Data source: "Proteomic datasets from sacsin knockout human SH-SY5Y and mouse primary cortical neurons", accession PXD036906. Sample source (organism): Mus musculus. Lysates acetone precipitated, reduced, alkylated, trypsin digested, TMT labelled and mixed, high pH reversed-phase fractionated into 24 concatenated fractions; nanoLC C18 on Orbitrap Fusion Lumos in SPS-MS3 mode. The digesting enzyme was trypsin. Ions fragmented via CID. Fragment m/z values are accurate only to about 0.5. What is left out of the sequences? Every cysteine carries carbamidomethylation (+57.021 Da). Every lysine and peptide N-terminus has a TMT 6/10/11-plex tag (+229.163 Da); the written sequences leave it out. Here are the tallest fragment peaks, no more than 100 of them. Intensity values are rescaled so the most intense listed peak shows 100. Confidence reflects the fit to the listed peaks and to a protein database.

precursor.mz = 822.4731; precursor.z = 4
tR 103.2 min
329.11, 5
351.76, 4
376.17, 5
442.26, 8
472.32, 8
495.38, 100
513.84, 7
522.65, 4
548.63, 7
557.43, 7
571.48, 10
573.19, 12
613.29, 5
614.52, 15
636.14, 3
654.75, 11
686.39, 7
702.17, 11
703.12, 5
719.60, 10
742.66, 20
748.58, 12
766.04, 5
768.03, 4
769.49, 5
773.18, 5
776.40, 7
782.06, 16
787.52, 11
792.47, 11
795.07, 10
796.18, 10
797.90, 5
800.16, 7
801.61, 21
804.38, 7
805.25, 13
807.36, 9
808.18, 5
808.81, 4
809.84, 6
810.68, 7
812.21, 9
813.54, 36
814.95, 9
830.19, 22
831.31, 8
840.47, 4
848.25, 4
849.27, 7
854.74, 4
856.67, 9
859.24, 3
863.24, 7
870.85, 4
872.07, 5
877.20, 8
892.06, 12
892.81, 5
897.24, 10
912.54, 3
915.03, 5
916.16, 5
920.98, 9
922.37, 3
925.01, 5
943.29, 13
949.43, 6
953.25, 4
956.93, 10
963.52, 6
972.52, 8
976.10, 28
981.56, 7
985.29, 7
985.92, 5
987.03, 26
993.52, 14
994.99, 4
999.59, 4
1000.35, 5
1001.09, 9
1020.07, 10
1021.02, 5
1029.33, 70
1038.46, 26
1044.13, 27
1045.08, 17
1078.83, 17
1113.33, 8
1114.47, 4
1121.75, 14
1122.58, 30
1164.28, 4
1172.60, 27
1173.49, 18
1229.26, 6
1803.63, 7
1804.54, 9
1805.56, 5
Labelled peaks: y5 613.29; y12^3+ 571.48; y13^2+ 920.98; y14^2+ 985.29; y15^2+ 1029.33; y16^2+ 1078.83; y16^3+ 719.60; y17^2+ 1122.58; y17^3+ 748.58; y18^2+ 1172.60; y18^3+ 782.06; y19^2+ 1229.26; y23^3+ 987.03; b1 329.11; b2 442.26; b3 573.19; b4 702.17; b5 830.19; b6 943.29; b14 1803.63; b19^3+ 892.06; y15-H2O^2+ 1020.07; b5-H2O 812.21; y13^3+ or y8^2+ 614.52; b4 13C 703.12; b5 13C 831.31; b14 13C 1804.54
Matches:
#1 VLMEQLTSVSEELDVRKEEVLILR | high, 99%
Mods: only the fixed ones | Chemical formula: C139[13C]8H254N34[15N]2O45S | Calculated monoisotopic mass: 3285.8624 Da | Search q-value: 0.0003 | Precursor neutral mass: 3285.863 Da | Stretches of unproven order: L13-D14, V15-E19, V20-R24